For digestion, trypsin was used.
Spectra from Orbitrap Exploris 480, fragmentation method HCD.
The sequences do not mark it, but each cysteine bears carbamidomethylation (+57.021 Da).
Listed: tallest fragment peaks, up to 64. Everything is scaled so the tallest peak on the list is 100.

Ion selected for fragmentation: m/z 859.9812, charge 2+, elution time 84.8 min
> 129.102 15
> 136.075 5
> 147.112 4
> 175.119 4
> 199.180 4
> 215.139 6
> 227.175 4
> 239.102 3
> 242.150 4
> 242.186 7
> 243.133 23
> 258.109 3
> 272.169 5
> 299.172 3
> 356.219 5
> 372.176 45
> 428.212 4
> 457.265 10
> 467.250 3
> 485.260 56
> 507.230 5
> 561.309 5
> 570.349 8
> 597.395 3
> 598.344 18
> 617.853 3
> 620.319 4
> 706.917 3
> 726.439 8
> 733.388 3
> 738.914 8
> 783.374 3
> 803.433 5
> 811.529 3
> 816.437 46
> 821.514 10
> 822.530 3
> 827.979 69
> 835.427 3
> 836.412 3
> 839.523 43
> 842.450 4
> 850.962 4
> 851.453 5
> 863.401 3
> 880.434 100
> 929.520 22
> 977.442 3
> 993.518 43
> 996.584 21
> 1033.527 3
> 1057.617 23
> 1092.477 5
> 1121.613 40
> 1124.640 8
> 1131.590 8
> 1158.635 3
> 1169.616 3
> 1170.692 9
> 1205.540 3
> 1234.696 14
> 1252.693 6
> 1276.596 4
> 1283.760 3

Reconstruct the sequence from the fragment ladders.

The precursor has m/z 859.9812 and charge 2+, which gives a neutral mass of 1717.948 Da.

y series, read from the C-terminus, starting from water plus a proton (19.018):
y1 175.119: +156.101 = R
y(n) 507.230: +332.111 = residues not identified by this step
y(n) 620.319: +113.089 = L/I
y(n) 783.374: +163.055 = Y
y(n) 880.434: +97.060 = P
y(n) 993.518: +113.084 = L/I
y(n) 1121.613: +128.095 = K
y(n) 1234.696: +113.083 = L/I
The gap from the last y ion to the whole peptide (MH+) is 484.26, which corresponds to residues not identified by this step

b series (read from the N-terminus; start 1.007, a proton):
b2 243.133: +242.126 = a gap (could be E + L/I, or K + N, in either order)
b3 372.176: +129.043 = E
b4 485.260: +113.084 = L/I
b5 598.344: +113.084 = L/I
b6 726.439: +128.095 = K
b7 839.523: +113.084 = L/I
b(n) 1283.760: +444.237 = residues not identified by this step
From the last b ion up to MH+ less water: 417.18 = residues not identified by this step

Across the two ladders, b 1283.760 to the complement of y 507.230: 71.03 = A
Across the two ladders, b 1283.760 to the complement of y 175.119: 261.08 = a gap (could be C(+57.02) + T, or M(+15.99) + N, in either order)

From these steps alone: [gap 242.126]ELLKLPYLA[gap 261.08]R. Leu and Ile weigh the same, so both are written L.

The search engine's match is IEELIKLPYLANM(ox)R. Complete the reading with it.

IE weighs 242.127, for the gap of 242.126.
NM(ox) weighs 261.078, for the gap of 261.08.
The whole peptide comes to 1717.944 Da, against 1717.948 measured.

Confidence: very strong, 99%
Fragment assignments:
| m/z | ion |
|---|---|
| 136.075 | immonium Y |
| 175.119 | y1 |
| 199.180 | internal LI-CO |
| 215.139 | a2 |
| 227.175 | internal LI |
| 242.186 | internal IK |
| 243.133 | b2 |
| 299.172 | internal LAN |
| 356.219 | internal ELI |
| 372.176 | b3 |
| 457.265 | a4 |
| 467.250 | b4-H2O |
| 485.260 | b4 |
| 507.230 | y4 |
| 561.309 | y9^2 |
| 570.349 | a5 |
| 598.344 | b5 |
| 617.853 | y10^2 |
| 620.319 | y5 |
| 706.917 | y12-CH4SO^2 |
| 726.439 | b6 |
| 738.914 | y12^2 |
| 783.374 | y6 |
| 803.433 | y13^2 |
| 811.529 | a7 |
| 816.437 | y7-CH4SO |
| 821.514 | b7-H2O |
| 827.979 | prec-CH4SO^2 |
| 839.523 | b7 |
| 863.401 | y7-NH3 |
| 880.434 | y7 |
| 929.520 | y8-CH4SO |
| 993.518 | y8 |
| 1057.617 | y9-CH4SO |
| 1121.613 | y9 |
| 1170.692 | y10-CH4SO |
| 1234.696 | y10 |
| 1283.760 | b11 |